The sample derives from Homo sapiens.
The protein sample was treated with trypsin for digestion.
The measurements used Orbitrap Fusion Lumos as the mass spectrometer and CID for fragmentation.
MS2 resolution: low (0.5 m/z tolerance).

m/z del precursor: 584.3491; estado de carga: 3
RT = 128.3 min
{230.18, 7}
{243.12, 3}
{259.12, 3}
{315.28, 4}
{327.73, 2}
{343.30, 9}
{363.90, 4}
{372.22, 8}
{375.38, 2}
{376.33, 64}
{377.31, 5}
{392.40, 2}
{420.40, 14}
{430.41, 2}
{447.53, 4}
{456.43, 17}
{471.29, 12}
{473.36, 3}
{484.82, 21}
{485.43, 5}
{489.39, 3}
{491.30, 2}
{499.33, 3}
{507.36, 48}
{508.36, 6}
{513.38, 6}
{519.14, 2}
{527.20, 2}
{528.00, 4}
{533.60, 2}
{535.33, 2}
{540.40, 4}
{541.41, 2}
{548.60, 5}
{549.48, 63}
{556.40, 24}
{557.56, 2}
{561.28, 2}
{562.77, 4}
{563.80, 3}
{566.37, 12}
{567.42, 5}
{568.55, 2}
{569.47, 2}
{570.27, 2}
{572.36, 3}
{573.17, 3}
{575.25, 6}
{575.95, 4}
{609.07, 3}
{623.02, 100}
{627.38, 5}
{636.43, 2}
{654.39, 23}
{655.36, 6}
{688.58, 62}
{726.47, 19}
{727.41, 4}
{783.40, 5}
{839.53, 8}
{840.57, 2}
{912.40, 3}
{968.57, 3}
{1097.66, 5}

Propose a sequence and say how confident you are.
[TMT6plex]-NVIAVLEEFMK[TMT6plex]
Probability: 99%
Alternatives: none close

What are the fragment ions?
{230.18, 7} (unassigned)
{243.12, 3} (unassigned)
{259.12, 3} (unassigned)
{315.28, 4} (unassigned)
{327.73, 2} (y3²⁺)
{343.30, 9} (unassigned)
{363.90, 4} (b5²⁺)
{372.22, 8} (unassigned)
{375.38, 2} (unassigned)
{376.33, 64} (y1)
{377.31, 5} (y1+i)
{392.40, 2} (unassigned)
{420.40, 14} (b6²⁺)
{430.41, 2} (unassigned)
{447.53, 4} (unassigned)
{456.43, 17} (unassigned)
{471.29, 12} (unassigned)
{473.36, 3} (unassigned)
{484.82, 21} (b7²⁺)
{485.43, 5} (unassigned)
{489.39, 3} (y2-H2O)
{491.30, 2} (unassigned)
{499.33, 3} (unassigned)
{507.36, 48} (y2)
{508.36, 6} (y2+i)
{513.38, 6} (y6²⁺)
{519.14, 2} (unassigned)
{527.20, 2} (unassigned)
{528.00, 4} (unassigned)
{533.60, 2} (unassigned)
{535.33, 2} (unassigned)
{540.40, 4} (unassigned)
{541.41, 2} (unassigned)
{548.60, 5} (unassigned)
{549.48, 63} (b8²⁺)
{556.40, 24} (b3)
{557.56, 2} (b3+i)
{561.28, 2} (unassigned)
{562.77, 4} (y7²⁺)
{563.80, 3} (unassigned)
{566.37, 12} (unassigned)
{567.42, 5} (unassigned)
{568.55, 2} (unassigned)
{569.47, 2} (unassigned)
{570.27, 2} (unassigned)
{572.36, 3} (unassigned)
{573.17, 3} (unassigned)
{575.25, 6} (unassigned)
{575.95, 4} (unassigned)
{609.07, 3} (unassigned)
{623.02, 100} (b9²⁺)
{627.38, 5} (b4)
{636.43, 2} (y3-H2O)
{654.39, 23} (y3)
{655.36, 6} (y3+i)
{688.58, 62} (b10²⁺)
{726.47, 19} (b5)
{727.41, 4} (b5+i)
{783.40, 5} (y4)
{839.53, 8} (b6)
{840.57, 2} (b6+i)
{912.40, 3} (y5)
{968.57, 3} (b7)
{1097.66, 5} (b8)

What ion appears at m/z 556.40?
That peak, m/z 556.40, is b3: the first 3 residues (NVI), charge 1+.

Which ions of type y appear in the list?
y1, y2, y3, y4, y5, y6 and y7.